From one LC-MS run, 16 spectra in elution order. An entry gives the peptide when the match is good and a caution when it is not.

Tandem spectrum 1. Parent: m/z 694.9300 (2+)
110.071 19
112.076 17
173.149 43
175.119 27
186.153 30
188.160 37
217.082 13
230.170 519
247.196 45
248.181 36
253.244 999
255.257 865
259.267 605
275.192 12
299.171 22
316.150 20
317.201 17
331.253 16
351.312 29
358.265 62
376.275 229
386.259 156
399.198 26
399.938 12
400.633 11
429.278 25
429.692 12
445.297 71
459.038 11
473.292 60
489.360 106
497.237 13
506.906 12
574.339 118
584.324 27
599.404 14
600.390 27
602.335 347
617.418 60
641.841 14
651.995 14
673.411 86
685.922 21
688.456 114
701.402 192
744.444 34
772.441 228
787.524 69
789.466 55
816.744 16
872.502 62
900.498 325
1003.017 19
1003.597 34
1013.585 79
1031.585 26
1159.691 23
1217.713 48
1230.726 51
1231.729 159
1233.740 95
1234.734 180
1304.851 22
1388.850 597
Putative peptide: DK(tmt)EVAQLK(tmt) 99%
Formula: C56[13C]8H111N13[15N]2O18
Bond coverage: 6 of 7
Protein match: indole-3-glycerol-phosphate synthase (KIW84_020963, A0A9D5B8N4)
Position in protein: 173-180
Observed mass: 1387.845 Da
Assigned peaks: intact tag 230.170; int(VAQ) 299.171; y1-H2O 358.265; y1 376.275; a2 445.297; b2 473.292; y2 489.360; a3 574.339; b3-H2O 584.324; y3-H2O 599.404; y3-NH3 600.390; b3 602.335; y3 617.418; a4 673.411; precursor-H2O^2 685.922; y4 688.456; b4 701.402; a5 744.444; b5 772.441; y5 787.524; a6 872.502; b6 900.498; b7 1013.585; precursor 1388.850

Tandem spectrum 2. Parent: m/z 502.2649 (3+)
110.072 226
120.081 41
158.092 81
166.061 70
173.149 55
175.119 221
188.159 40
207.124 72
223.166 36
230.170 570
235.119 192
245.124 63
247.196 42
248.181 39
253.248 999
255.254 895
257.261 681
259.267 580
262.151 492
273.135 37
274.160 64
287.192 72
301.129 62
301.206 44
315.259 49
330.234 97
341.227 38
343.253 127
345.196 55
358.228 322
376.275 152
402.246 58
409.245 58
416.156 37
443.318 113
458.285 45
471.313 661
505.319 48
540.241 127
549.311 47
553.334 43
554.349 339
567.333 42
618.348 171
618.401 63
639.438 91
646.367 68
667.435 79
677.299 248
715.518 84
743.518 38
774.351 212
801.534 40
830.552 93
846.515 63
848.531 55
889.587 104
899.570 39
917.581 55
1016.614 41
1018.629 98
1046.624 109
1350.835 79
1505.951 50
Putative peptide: (tmt)-GALM(ox)LPHYN(deam)SR 99%
Formula: C63[13C]4H106N17[15N]O19S
Bond coverage: 9 of 10
Observed mass: 1503.773 Da
Assigned peaks: immonium H 110.072; y1-NH3 158.092; y1 175.119; intact tag 230.170; y2-NH3 245.124; y2 262.151; b1 287.192; a2 330.234; b2 358.228; int(HYN(deam)) 416.156; a3 443.318; b3 471.313; y4 540.241; b4-CH4SO 554.349; b4 618.348; b5-CH4SO 667.435; y5 677.299; y6 774.351

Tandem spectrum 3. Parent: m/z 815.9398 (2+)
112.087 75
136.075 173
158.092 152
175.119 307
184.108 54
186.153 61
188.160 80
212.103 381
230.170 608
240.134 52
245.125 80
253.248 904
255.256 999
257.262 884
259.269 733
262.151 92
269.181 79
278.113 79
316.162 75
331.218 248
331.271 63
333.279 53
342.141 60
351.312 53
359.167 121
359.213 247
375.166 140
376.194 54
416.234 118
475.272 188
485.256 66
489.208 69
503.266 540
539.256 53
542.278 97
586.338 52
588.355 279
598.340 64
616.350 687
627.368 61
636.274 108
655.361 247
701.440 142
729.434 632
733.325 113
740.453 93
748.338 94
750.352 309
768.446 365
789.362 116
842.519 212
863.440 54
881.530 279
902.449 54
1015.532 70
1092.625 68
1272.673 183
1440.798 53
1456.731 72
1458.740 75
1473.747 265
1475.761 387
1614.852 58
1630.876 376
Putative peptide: (tmt)-EGSLLLPH(ox)YNSR 30% / (tmt)-EGSLLLP(ox)HYNSR 20% / (tmt)-EGSILLP(ox)HYNSR 20%
Observed mass: 1629.865 Da
Assigned peaks under the best match: immonium R-NH3 112.087; immonium Y 136.075; y1-NH3 158.092; y1 175.119; intact tag 230.170; y2-NH3 245.125; y2 262.151; a1 331.218; y3-NH3 359.167; b1 359.213; y3 376.194; b2 416.234; a3 475.272; b3-H2O 485.256; b3 503.266; y4 539.256; a4 588.355; b4-H2O 598.340; b4 616.350; a5 701.440; b5 729.434; y6 789.362; b6 842.519; y7 902.449; y8 1015.532; b8 1092.625; y11 1272.673; precursor 1630.876

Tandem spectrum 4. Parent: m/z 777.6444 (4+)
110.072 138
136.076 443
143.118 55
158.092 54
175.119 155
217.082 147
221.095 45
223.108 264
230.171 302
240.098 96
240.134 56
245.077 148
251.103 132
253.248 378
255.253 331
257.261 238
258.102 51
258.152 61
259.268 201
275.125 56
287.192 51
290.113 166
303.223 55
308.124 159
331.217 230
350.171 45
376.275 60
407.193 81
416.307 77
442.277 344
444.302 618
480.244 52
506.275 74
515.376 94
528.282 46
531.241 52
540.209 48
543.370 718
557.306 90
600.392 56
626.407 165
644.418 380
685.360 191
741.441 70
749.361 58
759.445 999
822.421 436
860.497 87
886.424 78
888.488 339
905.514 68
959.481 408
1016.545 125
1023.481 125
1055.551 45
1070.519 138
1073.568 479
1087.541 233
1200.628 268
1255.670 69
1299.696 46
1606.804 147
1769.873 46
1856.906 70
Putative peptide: (tmt)-TLVTDEQGLSYGSYVLQHHQDALM(ox)R via the M+1 peak 98%
Formula: C132[13C]4H213N36[15N]O44S
Bond coverage: 13 of 24
Protein match: Caffeic acid 3-O-methyltransferase (KIW84_010055, A0A9D4YJV1)
Position in protein: 101-125
Observed mass: 3106.548 Da (M+1 peak)
Assigned peaks: immonium H 110.072; immonium Y 136.076; y1-NH3 158.092; y1 175.119; int(TD) 217.082; int(SY-CO) 223.108; intact tag 230.171; int(DE) 245.077; int(SY) 251.103; int(HH) 275.125; int(SYG-H2O) 290.113; a1 303.223; int(SYG) 308.124; b1 331.217; int(SYV) 350.171; int(GSYV) 407.193; a2 416.307; y4-CH4SO 442.277; b2 444.302; y4 506.275; a3 515.376; int(QHHQ) 531.241; b3 543.370; y5-CH4SO 557.306; b4-H2O 626.407; b4 644.418; y6-CH4SO 685.360; b5-H2O 741.441; y6 749.361; b5 759.445; y7-CH4SO 822.421; a6 860.497; y7 886.424; b6 888.488; y8-CH4SO 959.481; b7 1016.545; y8 1023.481; b8-H2O 1055.551; b8 1073.568; y9-CH4SO 1087.541; y10-CH4SO 1200.628; b10-H2O 1255.670; y11-CH4SO 1299.696; y14-CH4SO 1606.804; y15-CH4SO 1769.873; y16-CH4SO 1856.906

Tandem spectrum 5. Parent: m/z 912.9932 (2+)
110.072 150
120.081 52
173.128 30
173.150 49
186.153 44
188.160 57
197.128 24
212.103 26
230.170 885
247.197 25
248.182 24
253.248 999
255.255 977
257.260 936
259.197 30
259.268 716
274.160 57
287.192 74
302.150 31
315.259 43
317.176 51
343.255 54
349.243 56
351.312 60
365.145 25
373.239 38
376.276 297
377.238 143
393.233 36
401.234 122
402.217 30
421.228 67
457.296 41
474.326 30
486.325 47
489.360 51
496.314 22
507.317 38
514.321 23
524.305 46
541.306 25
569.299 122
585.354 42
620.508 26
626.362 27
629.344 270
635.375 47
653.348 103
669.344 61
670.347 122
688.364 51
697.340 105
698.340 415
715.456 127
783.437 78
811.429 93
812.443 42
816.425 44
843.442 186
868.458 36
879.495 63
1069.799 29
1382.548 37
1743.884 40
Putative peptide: (tmt)-GNIDVDTPFGAMK(tmt) via the M+2 peak 99%
Formula: C75[13C]8H133N17[15N]2O24S
Bond coverage: 9 of 12
Protein match: Water stress and hypersensitive response domain-containing protein (KIW84_020624, A0A9D4Y7M1)
Position in protein: 281-293
Observed mass: 1823.972 Da (M+2 peak)
Assigned peaks: immonium F 120.081; intact tag 230.170; a1 259.197; b1 287.192; a2 373.239; y1 376.276; b2 401.234; a3 486.325; y2 507.317; b3 514.321; b4 629.344; y4 635.375; b6 843.442; y6 879.495

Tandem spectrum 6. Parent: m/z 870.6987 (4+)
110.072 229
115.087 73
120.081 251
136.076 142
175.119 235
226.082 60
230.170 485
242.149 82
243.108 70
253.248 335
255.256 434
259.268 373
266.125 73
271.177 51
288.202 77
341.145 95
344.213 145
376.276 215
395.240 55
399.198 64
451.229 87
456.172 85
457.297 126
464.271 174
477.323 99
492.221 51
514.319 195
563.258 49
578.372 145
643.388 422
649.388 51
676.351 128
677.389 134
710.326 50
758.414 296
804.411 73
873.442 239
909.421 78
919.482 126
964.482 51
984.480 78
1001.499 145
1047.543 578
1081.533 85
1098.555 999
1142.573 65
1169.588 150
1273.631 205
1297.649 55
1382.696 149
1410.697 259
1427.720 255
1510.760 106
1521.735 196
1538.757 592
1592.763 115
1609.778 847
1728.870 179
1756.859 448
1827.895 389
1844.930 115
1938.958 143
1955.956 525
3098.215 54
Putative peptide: (tmt)-NLGYQNQPEHQAFAQLLQAPQDDANAVIR via the M+1 peak 99%
Formula: C149[13C]4H237N44[15N]O48
Bond coverage: 21 of 28
Protein match: Protein transport protein SEC23 (KIW84_052933, A0A9D4WRD7)
Position in protein: 668-696
Observed mass: 3478.766 Da (M+1 peak)
Assigned peaks: immonium H 110.072; immonium F 120.081; immonium Y 136.076; y1 175.119; intact tag 230.170; int(QL) 242.149; int(QN) 243.108; int(HQ) 266.125; y2-NH3 271.177; y2 288.202; int(PQD) 341.145; b1 344.213; int(PQDD) 456.172; b2 457.297; int(QPEH) 492.221; b3 514.319; int(PEHQA) 563.258; y6 643.388; int(PEHQAF) 710.326; y7 758.414; y8 873.442; b6 919.482; y9-NH3 984.480; y9 1001.499; b7 1047.543; y10-NH3 1081.533; y10 1098.555; y11 1169.588; b9 1273.631; y12 1297.649; a10 1382.696; b10 1410.697; a11 1510.760; b11-NH3 1521.735; b11 1538.757; b12-NH3 1592.763; b12 1609.778; a13 1728.870; b13 1756.859; b14 1827.895; b15 1955.956

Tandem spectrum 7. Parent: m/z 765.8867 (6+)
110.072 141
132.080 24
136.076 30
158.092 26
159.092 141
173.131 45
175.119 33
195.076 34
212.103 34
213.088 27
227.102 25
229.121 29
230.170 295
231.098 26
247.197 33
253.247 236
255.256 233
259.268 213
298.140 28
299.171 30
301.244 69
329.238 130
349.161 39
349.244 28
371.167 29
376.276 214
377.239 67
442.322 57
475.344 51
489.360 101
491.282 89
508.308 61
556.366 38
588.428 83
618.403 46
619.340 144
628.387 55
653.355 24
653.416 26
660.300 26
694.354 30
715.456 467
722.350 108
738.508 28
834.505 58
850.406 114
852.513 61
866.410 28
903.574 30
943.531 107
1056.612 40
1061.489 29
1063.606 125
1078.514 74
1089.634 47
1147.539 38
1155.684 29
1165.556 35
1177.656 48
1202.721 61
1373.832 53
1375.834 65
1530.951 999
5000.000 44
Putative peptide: [+229.1629]-FNQCQLDSINALEPDHRVESEAGLTETWNPNHPELK[+229.1629] 90%
Observed mass: 4589.277 Da
Assigned peaks: immonium H 110.072; immonium W 159.092; intact tag 230.170; int(INA) 299.171; int(PNH) 349.161; a1 349.244; y1 376.276; b1 377.239; y2 489.360; b2 491.282; y3 618.403; b3 619.340; a4 694.354; y4 715.456; b4 722.350; y5-H2O 834.505; b5 850.406; y5 852.513; b7-NH3 1061.489; y7 1063.606; b7 1078.514; b8-H2O 1147.539; b8 1165.556; y8 1177.656

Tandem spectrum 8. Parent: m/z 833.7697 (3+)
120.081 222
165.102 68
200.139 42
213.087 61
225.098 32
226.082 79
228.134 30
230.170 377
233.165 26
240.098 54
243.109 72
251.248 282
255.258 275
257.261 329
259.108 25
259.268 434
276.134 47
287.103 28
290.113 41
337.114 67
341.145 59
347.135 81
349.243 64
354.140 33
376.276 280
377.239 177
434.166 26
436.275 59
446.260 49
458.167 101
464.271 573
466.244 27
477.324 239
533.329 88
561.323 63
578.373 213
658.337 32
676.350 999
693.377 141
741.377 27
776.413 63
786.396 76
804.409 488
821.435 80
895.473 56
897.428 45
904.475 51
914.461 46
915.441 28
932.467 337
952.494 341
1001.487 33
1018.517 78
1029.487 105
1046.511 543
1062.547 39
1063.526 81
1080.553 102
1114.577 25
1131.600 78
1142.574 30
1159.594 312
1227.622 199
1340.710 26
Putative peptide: (tmt)-FSPDQQNLIFQGD(-h2o)GYTTK(tmt) 85%
Formula: C108[13C]8H173N25[15N]2O34
Bond coverage: 15 of 17
Observed mass: 2498.287 Da
Assigned peaks: immonium F 120.081; int(NL-CO) 200.139; int(PD) 213.087; int(NL) 228.134; intact tag 230.170; int(QN) 243.109; int(FQ) 276.134; int(PDQ) 341.145; a1 349.243; y1 376.276; b1 377.239; a2 436.275; b2-H2O 446.260; b2 464.271; y2 477.324; a3 533.329; b3 561.323; y3 578.373; b4-H2O 658.337; b4 676.350; a5 776.413; b5-H2O 786.396; b5 804.409; y6 895.473; a6 904.475; b6-H2O 914.461; b6-NH3 915.441; b6 932.467; y7 952.494; y16^2 1018.517; b7-NH3 1029.487; b7 1046.511; y8-H2O 1062.547; y8-NH3 1063.526; y8 1080.553; a8 1131.600; b8-NH3 1142.574; b8 1159.594; y9 1227.622; y10 1340.710

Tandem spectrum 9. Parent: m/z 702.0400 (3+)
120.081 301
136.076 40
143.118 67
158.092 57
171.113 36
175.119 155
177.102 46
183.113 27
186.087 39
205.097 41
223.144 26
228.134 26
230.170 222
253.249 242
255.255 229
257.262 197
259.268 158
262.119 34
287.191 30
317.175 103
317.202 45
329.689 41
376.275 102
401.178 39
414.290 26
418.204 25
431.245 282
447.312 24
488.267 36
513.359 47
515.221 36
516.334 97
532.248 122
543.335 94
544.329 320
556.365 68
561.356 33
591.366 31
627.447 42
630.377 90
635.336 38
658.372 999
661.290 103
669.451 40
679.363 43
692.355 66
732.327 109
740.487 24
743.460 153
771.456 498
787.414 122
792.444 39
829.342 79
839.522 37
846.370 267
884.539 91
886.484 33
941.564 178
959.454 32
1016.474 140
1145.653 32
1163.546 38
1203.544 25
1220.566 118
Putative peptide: (tmt)-SNLNLLGFGINAENNER 99%
Formula: C87[13C]4H147N26[15N]O30
Bond coverage: 15 of 16
Protein match: Convicilin (cvc, Q9M3X6)
Position in protein: 528-544
Observed mass: 2103.098 Da
Termini: one end was not made by the enzyme
Assigned peaks: immonium F 120.081; int(LG-CO) 143.118; y1-NH3 158.092; int(LG) 171.113; y1 175.119; int(GF-CO) 177.102; int(NA) 186.087; int(GF) 205.097; int(NL) 228.134; intact tag 230.170; int(GFG) 262.119; b1 317.202; y3-NH3 401.178; y3 418.204; b2 431.245; y4-NH3 515.221; a3 516.334; y4 532.248; b3 544.329; a4 630.377; b4 658.372; y5 661.290; y6 732.327; a5 743.460; b5 771.456; y7-NH3 829.342; y7 846.370; b6 884.539; b7 941.564; y8 959.454; y9 1016.474; b9 1145.653; y10 1163.546; y11-NH3 1203.544; y11 1220.566

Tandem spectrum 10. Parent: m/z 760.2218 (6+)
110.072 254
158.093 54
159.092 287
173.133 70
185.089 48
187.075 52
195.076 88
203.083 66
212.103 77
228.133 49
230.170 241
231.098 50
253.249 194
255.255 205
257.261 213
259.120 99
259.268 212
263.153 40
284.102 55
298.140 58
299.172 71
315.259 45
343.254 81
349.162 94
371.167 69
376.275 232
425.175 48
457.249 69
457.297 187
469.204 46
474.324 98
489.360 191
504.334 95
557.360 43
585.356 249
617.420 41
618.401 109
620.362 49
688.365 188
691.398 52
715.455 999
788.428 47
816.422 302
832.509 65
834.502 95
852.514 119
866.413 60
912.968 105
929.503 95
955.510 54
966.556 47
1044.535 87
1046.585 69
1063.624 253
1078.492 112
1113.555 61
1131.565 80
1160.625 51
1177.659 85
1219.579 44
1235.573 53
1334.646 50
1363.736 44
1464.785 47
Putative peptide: [+229.1629]-LNQCQLDSINALEPDHRVESEAGLTETWNPNHPELK[+229.1629] 90%
Observed mass: 4555.287 Da
Assigned peaks: immonium H 110.072; immonium W 159.092; int(NP) 212.103; int(IN) 228.133; intact tag 230.170; int(TE) 231.098; int(INA) 299.172; a1 315.259; b1 343.254; int(PNH) 349.162; y1 376.275; b2 457.297; y2 489.360; a3 557.360; b3 585.356; y3 618.401; b4 688.365; y4 715.455; a5 788.428; b5 816.422; y5-H2O 834.502; y5 852.514; b6 929.503; y6 966.556; b7 1044.535; y7-NH3 1046.585; b8-H2O 1113.555; b8 1131.565; y8-NH3 1160.625; y8 1177.659; y9 1363.736; y10 1464.785

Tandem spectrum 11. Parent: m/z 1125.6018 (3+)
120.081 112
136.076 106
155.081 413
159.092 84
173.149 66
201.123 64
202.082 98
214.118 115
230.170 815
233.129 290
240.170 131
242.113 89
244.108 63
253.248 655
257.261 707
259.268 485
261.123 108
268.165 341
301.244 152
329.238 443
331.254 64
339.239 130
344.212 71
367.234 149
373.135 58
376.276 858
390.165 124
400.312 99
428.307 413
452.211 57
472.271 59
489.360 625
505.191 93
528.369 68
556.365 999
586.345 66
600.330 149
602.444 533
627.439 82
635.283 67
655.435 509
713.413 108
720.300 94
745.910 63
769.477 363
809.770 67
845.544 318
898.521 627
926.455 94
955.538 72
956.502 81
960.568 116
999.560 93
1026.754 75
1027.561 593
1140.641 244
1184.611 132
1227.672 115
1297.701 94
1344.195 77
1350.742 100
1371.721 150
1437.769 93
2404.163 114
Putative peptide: (tmt)-VVQVNEELSGSPGLVNSSPYEN(deam)GWIIK(tmt) 85%
Formula: C146[13C]8H242N34[15N]2O48
Bond coverage: 15 of 26
Protein match: Glycine cleavage system H protein (KIW84_073349, A0A9D4ZVG3)
Position in protein: 100-126
Observed mass: 3373.784 Da
Assigned peaks: immonium Y 136.076; int(PG) 155.081; immonium W 159.092; int(LS) 201.123; int(NS) 202.082; int(VN) 214.118; intact tag 230.170; int(PY-CO) 233.129; int(GSP) 242.113; int(GW) 244.108; int(PY) 261.123; int(PGL) 268.165; a1 301.244; b1 329.238; int(PGLV) 367.234; int(NEE) 373.135; y1 376.276; int(PYE) 390.165; a2 400.312; b2 428.307; y6-NH3^2 472.271; y2 489.360; int(PYEN(deam)) 505.191; a3 528.369; b3 556.365; y3 602.444; a4 627.439; b4 655.435; b5 769.477; y5 845.544; b6 898.521; y6 960.568; b7 1027.561; b8 1140.641; b9 1227.672; b11 1371.721

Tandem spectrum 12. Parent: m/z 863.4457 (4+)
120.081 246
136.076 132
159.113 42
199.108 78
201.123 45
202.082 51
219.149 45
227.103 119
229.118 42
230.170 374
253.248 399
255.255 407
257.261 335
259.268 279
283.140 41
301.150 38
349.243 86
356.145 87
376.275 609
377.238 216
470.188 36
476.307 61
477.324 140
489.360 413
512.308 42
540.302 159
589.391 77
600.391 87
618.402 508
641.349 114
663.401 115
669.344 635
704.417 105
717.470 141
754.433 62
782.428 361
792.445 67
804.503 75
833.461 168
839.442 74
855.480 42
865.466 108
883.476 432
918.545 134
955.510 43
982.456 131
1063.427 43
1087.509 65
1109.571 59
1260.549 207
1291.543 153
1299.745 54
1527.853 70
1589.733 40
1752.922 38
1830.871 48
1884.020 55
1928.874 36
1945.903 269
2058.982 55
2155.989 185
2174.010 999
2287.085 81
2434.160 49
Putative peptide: (tmt)-FYEITPEENSQLQDLDIFVNSVEIK(tmt) with a sodium ion in place of a proton (+21.982 Da) (unlocalised) 90%
Protein match: Cupin type-1 domain-containing protein (KIW84_056028, A0A9D4X1R0)
Position in protein: 270-294
Observed mass: 3449.754 Da
Assigned peaks: immonium F 120.081; immonium Y 136.076; int(TP) 199.108; int(LD-CO) 201.123; int(NS) 202.082; int(PE) 227.103; int(LD) 229.118; intact tag 230.170; int(VNS-H2O) 283.140; int(VNS) 301.150; a1 349.243; int(PEE) 356.145; y1 376.275; b1 377.238; int(PEEN) 470.188; y2 489.360; a2 512.308; b2 540.302; y3-H2O 600.391; y3 618.402; a3 641.349; b3 669.344; y4 717.470; a4 754.433; b4 782.428; y5 804.503; a5 855.480; b5-H2O 865.466; b5 883.476; y6 918.545; b7 1109.571; y13-H2O 1752.922; y14 1884.020; b14-NH3 1928.874; b14 1945.903; b15 2058.982; b16-H2O 2155.989; b16 2174.010; b17 2287.085; b18 2434.160

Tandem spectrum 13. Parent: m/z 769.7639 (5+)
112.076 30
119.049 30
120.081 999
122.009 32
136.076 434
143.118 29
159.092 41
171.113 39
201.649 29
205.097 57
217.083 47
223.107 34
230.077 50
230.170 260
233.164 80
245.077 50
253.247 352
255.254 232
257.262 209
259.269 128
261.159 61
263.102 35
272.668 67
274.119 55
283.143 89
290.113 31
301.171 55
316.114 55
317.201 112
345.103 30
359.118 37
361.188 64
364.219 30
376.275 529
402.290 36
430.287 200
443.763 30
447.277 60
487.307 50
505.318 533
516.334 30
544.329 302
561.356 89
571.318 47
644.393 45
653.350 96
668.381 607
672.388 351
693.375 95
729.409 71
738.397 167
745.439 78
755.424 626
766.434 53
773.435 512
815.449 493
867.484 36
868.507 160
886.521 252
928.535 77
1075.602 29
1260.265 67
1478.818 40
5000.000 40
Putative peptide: [+229.1629]-SLNQTIFGSYGIDC[+45.9877]SFDTDNDEAFIFYEK[+229.1629] via the M+1 peak 85%
Protein match: Albumin-2 (KIW84_012700, A0A9D5BII4)
Position in protein: 54-82
Observed mass: 3843.783 Da (M+1 peak)
Assigned peaks: immonium F 120.081; immonium Y 136.076; int(GI-CO) 143.118; int(GI) 171.113; int(FG) 205.097; int(DT) 217.083; int(DN) 230.077; intact tag 230.170; int(IF-CO) 233.164; int(DE) 245.077; int(IF) 261.159; int(FD) 263.102; int(DEA) 316.114; b1 317.201; int(DND) 345.103; int(NDE) 359.118; y1 376.275; a2 402.290; b2 430.287; y2-H2O 487.307; y2 505.318; a3 516.334; b3 544.329; a4 644.393; y3 668.381; b4 672.388; a5 745.439; b5-H2O 755.424; b5 773.435; y4 815.449; b6-H2O 868.507; b6 886.521; y5 928.535; y6 1075.602

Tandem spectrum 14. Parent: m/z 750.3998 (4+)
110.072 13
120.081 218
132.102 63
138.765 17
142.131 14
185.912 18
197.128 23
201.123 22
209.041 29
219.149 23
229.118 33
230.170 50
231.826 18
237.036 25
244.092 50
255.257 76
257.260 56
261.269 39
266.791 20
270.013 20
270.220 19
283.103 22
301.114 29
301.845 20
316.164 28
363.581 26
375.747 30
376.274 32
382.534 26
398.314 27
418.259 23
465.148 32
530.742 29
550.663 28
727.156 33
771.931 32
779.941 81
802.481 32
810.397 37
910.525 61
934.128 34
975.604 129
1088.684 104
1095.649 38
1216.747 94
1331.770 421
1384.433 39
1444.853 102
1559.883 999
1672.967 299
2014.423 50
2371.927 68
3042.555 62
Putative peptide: [+229.1629]-K[+229.1629]YPQLQDLDLFVSC[+45.9877]VEINEGAL 90%
Observed mass: 2997.570 Da
Assigned peaks: immonium F 120.081; y1 132.102; int(DL-CO) 201.123; int(SC[+45.9877]-CO) 209.041; int(DL) 229.118; intact tag 230.170; int(SC[+45.9877]) 237.036; int(QD) 244.092; int(NEG-H2O) 283.103; int(NEG) 301.114; b2^2 375.747; int(SC[+45.9877]VE) 465.148; b9-NH3^2 771.931; b11^2 910.525; b4 975.604; b5 1088.684; b6 1216.747; b7 1331.770; b8 1444.853; b9 1559.883; b10 1672.967

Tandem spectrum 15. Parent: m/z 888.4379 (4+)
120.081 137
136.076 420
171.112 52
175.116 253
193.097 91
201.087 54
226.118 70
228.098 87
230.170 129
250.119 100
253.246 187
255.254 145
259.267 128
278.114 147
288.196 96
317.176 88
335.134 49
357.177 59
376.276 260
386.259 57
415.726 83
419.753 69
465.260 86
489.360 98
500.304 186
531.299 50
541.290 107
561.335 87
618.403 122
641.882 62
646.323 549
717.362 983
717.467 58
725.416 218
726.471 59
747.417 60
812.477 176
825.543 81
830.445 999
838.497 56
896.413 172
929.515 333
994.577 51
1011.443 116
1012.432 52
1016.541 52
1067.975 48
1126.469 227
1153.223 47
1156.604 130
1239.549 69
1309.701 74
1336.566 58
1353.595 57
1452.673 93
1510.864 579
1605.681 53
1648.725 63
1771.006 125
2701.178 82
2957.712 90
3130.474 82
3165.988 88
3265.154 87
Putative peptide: [+229.1629]-ETADALVSTGLAELGYNYVNIDDC[+45.9877]WSSVIR via the M+1 peak 85%
Protein match: Alpha-galactosidase (KIW84_052146, A0A9D4WQZ0)
Position in protein: 89-118
Observed mass: 3549.722 Da (M+1 peak)
Assigned peaks: immonium Y 136.076; int(GL) 171.112; y1 175.116; int(AE) 201.087; intact tag 230.170; int(YN-CO) 250.119; int(YN) 278.114; int(GYN) 335.134; b3 531.299; y5 561.335; b4 646.323; b5 717.362; y6 747.417; b6 830.445; y7 896.413; b7 929.515; y8 1011.443; b8 1016.541; y9 1126.469; b10-H2O 1156.604; y10 1239.549; y11-NH3 1336.566; y11 1353.595; y12 1452.673

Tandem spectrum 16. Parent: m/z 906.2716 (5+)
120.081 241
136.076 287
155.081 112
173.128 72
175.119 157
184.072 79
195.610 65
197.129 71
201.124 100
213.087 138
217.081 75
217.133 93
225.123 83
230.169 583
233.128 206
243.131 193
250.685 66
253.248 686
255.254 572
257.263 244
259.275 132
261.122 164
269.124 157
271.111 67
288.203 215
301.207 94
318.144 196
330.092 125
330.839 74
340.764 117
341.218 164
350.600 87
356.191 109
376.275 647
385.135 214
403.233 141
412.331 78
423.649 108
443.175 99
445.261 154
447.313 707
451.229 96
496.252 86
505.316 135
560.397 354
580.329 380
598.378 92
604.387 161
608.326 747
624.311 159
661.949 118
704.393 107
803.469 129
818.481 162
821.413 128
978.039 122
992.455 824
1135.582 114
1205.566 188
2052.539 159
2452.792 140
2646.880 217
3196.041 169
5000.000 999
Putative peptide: (tmt)-ASGYPDGDVNSETGYSPFPGNINQLILELGPYIEELAK(tmt) via the M+1 peak 50%
Observed mass: 4526.322 Da (M+1 peak)
Assigned peaks: immonium F 120.081; immonium Y 136.076; intact tag 230.169; int(PGN) 269.124; b1 301.207; int(GYP) 318.144; int(INQ) 356.191; y1 376.275; int(PDGD) 385.135; b3 445.261; y2 447.313; int(PGNIN) 496.252; y3 560.397; a4 580.329; b4 608.326; int(PGNINQ) 624.311; y5 818.481; b8 992.455; b10 1205.566

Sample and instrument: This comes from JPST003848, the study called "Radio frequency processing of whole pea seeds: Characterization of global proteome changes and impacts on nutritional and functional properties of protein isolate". Sample source (organism): Lathyrus oleraceus subsp. oleraceus. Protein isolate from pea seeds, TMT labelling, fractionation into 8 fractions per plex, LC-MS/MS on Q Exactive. Sample details: material: seed protein isolate. Enzymatic digestion was performed using trypsin. Instrument = Q Exactive.